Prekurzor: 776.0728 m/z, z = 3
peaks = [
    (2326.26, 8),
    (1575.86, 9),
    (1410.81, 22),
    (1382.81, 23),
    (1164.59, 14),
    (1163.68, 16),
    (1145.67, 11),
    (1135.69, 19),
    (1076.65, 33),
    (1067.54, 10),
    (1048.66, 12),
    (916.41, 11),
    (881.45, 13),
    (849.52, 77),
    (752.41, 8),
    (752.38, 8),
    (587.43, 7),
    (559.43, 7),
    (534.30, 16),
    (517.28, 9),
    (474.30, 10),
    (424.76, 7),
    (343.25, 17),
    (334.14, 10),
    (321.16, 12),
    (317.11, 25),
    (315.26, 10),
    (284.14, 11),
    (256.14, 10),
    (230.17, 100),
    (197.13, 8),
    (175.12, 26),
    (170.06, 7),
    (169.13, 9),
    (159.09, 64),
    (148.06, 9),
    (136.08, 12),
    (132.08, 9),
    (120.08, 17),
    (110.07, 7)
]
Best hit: [TMT6plex]-IMYDLTSK[TMT6plex]PPGTTEWE
Probability: 90%
Other candidates: -
Elemental formula: C100[13C]8H166N20[15N]2O32S
Theoretical neutral mass: 2325.1968 Da
Backbone bonds with an ion: 6 of 15
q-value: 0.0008
Protein match: GMP synthase [glutamine-hydrolyzing] (GMPS, P49915)
Position in protein: 678-693
Taxon: Homo sapiens
Measured neutral mass: 2325.197 Da
Stretches of unproven order: Y3-D4, L5-K8, P9-E14
Marked peaks:
ion	m/z
cleaved tag	230.17
imm. W	159.09
a8	1382.81
b8	1410.81
b1	343.25
imm. Y	136.08
y8	916.41
y2	334.14
a1	315.26
b2	474.30
y1	148.06
b4	752.38

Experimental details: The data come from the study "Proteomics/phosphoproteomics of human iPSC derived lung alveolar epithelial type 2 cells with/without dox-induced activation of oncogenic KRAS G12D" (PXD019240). The sample is from Homo sapiens. Experimental condition: strain: iPSC line with NKX2-1 GFP and SFTPC tdTomato reporters; material: iPSC-derived alveolar epithelial type 2 cells; genotype: doxycycline-inducible KRAS G12D in AAVS1; extract: whole proteome; tmt mix: doxycycline vs vehicle. Peptides were produced with trypsin as the protease. MS used: Q Exactive HF-X. Fragments with a clear isotope pattern were recalculated as singly charged ions.